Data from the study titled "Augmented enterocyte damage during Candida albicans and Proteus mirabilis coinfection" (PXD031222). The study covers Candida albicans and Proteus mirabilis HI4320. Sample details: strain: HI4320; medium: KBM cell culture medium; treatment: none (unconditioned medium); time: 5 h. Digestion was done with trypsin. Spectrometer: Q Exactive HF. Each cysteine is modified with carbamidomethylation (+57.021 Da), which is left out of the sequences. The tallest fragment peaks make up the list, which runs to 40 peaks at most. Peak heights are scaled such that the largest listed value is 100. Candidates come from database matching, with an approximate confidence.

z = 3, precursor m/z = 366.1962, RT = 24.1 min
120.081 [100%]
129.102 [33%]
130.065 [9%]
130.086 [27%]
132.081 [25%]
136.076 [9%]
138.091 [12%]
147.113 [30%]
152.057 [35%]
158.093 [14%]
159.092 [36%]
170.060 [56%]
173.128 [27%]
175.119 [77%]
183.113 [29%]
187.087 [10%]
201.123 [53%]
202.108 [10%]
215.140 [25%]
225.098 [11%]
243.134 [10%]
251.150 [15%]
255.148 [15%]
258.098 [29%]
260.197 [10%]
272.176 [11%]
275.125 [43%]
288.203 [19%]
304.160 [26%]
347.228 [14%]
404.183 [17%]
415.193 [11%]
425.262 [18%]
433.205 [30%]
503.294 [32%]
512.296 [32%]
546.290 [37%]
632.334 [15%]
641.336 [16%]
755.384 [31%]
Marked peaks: y1 +R (175.12), y2 +L (288.20), y3 +H (425.26), y4 +S (512.30), y5 +E (641.34), y6 +N (755.38), b2 +LE (243.13), y1-NH3 (158.09), a2 (215.14)
Possible sequences:
  LEVNESHLR, probability 99%
Modified residues: none
Formula: C46H77N15O16
Monoisotopic mass: 1095.5673 Da
Precursor mass error: -0.5 ppm
Bond coverage: 7 of 8
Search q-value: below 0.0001
Protein match: Adenylosuccinate lyase (purB, B4EVG0)
Species: Proteus mirabilis